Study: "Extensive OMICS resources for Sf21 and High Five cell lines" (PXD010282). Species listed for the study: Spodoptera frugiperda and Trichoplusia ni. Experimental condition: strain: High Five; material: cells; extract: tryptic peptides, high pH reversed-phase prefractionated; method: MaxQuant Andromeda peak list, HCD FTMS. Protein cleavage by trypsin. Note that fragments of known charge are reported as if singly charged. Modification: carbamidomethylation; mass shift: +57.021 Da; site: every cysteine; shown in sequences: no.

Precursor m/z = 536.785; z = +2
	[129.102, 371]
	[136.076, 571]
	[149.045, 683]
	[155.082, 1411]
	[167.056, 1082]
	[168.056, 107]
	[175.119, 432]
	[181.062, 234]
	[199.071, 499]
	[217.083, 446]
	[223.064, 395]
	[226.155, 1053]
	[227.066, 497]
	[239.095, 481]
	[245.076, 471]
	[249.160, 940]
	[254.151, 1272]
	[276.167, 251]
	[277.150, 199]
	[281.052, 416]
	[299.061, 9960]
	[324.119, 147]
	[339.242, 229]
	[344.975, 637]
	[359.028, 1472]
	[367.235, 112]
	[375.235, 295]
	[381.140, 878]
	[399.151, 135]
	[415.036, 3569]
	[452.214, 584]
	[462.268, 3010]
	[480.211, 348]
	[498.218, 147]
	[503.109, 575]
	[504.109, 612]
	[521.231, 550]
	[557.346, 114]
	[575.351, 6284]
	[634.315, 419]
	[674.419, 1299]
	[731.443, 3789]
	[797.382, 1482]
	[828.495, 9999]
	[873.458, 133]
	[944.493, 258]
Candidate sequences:
1. EDPGVLSVTR	0.99
Molecular formula: C45H77N13O17; Protein match: Transaldolase (LOC113508324, A0A7E5X3X2); Species: Trichoplusia ni; Residues the ladder does not order: E1-D2
Fragment matches: {"PG internal": 155.08, "y1": 175.12, "a2": 217.08, "b2-18": 227.07, "b2": 245.08, "PGV internal": 254.15, "y2": 276.17, "b3-18": 324.12, "PGVL internal": 367.24, "y3": 375.24, "b4-18": 381.14, "b4": 399.15, "y4": 462.27, "b5-18": 480.21, "b5": 498.22, "y5-18": 557.35, "y5": 575.35, "y6": 674.42, "y7": 731.44, "y8": 828.50}